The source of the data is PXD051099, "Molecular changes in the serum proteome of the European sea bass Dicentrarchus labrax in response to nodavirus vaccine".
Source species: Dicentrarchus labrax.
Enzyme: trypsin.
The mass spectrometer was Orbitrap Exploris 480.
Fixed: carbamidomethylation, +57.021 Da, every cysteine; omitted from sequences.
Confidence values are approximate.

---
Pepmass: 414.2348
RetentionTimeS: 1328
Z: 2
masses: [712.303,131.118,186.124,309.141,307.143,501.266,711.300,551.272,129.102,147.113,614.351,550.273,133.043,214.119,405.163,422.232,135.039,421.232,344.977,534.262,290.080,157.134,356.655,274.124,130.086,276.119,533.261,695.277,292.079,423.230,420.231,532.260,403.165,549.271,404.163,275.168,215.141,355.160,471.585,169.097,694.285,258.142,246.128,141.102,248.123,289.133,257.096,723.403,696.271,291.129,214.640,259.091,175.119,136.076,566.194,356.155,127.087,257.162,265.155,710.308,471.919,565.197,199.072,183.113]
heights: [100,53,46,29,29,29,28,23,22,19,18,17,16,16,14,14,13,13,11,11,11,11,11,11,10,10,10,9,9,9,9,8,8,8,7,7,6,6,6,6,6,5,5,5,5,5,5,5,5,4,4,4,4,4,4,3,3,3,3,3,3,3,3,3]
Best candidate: NVLPEQK - 0.90
Elemental formula: C36H62N10O12
Calculated mass: 826.4549 Da
Explained intensity: 22%
From protein: Vitellogenin domain-containing protein (apobb.1, A0A8C4GX89)
Position in protein: 2412-2418
Order not fixed by the main ion series: N1-V2, P4-E5
Interpreted peaks:
129.102 → y1-H2O
130.086 → y1-NH3
147.113 → y1
186.124 → a2
214.119 → b2
257.162 → y2-H2O
258.142 → y2-NH3
275.168 → y2
501.266 → y4
614.351 → y5